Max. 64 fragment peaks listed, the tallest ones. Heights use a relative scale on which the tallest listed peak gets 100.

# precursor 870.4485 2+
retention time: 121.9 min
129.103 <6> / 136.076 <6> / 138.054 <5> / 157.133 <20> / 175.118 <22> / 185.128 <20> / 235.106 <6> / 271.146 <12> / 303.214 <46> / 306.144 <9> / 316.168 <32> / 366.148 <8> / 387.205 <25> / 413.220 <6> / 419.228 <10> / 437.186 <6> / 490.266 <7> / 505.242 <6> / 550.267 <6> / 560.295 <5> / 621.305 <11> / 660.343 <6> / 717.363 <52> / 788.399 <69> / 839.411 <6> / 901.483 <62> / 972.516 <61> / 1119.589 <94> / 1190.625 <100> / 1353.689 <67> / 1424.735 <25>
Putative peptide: ALMAYAFALAGNQDKR
How sure: near certain
Monoisotopic mass: 1738.8825 Da | Mass error: -0.0 ppm | Cleavages seen: 12 of 15 | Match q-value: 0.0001
Peak annotations:
136.076	imm. Y
157.133	a2
175.118	y1
185.128	b2
235.106	AY internal
303.214	y2
306.144	AYA internal
316.168	b3
366.148	MAY internal
387.205	b4
437.186	MAYA internal
550.267	b5
560.295	y10 2+
621.305	b6
660.343	y5
717.363	y6
788.399	y7
839.411	b8
901.483	y8
972.516	y9
1119.589	y10
1190.625	y11
1353.689	y12
1424.735	y13

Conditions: Proteolytic enzyme: trypsin. What were the spectra measured on? Q Exactive Plus.